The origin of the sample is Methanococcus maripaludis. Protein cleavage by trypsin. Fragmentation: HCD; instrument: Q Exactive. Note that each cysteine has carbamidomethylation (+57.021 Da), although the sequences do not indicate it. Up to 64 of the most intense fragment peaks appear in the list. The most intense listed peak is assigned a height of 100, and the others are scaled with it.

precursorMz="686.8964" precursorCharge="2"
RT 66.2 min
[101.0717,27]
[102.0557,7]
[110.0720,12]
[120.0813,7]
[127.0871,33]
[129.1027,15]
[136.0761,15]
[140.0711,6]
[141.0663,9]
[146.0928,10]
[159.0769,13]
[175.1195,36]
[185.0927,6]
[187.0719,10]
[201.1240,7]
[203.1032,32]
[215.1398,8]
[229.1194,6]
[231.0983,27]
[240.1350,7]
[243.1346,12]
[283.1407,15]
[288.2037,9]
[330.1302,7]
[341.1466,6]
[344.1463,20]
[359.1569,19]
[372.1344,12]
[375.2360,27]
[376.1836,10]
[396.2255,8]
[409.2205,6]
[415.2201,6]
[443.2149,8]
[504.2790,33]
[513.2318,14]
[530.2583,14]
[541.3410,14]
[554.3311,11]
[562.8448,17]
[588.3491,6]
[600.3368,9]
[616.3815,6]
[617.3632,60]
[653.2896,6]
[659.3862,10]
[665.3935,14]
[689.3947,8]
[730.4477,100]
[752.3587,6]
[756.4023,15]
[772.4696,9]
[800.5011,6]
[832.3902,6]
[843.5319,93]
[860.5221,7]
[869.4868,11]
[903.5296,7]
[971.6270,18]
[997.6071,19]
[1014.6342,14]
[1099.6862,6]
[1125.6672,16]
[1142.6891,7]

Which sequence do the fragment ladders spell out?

The precursor appears at m/z 686.8964 with charge 2+; its neutral mass is 1371.778 Da.

In the y series, reading runs from the C-terminus and begins at water plus a proton (19.018):
y1 175.1195: +156.1017 = R
y2 288.2037: +113.0842 = L/I
y3 375.2360: +87.0323 = S
y4 504.2790: +129.0430 = E
y5 617.3632: +113.0842 = L/I
y6 730.4477: +113.0845 = L/I
y7 843.5319: +113.0842 = L/I
y8 1014.6342: +171.1023 = K(+43.01)
y9 1142.6891: +128.0549 = Q
From the final y ion to the whole peptide (MH+): 230.10 = a gap that could be E + T, or M + V

The b series goes from the N-terminus, and its starting value is a proton (1.007):
b2 231.0983: +230.0910 = a gap that could be E + T, or M + V
b3 359.1569: +128.0586 = Q
b4 530.2583: +171.1014 = K(+43.01)

Putting the steps together: <gap 230.0910>QK[+43.0058]LLLESLR. This is not a full sequence. Mass does not tell L from I, so L stands for either.

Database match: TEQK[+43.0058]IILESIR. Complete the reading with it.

TE accounts for the 230.0910 gap (calc. 230.090).
Peptide mass: 1371.772 Da (calculated).

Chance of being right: 0.90
Identified fragments: y1 = 175.1195; y2 = 288.2037; y3 = 375.2360; y4 = 504.2790; y5 = 617.3632; y6 = 730.4477; y7 = 843.5319; y8 = 1014.6342; y9 = 1142.6891; b2 = 231.0983; b3 = 359.1569; b4 = 530.2583; y5-NH3 = 600.3368; y8-NH3 = 997.6071; y9-NH3 = 1125.6672; y9-H2O^2+ = 562.8448; b3-H2O = 341.1466; b4-NH3 = 513.2318; a2 = 203.1032; internal-SI = 201.1240; internal-LE-CO = 215.1398; internal-LE = 243.1346; imm(Q) = 101.0717; imm(E) = 102.0557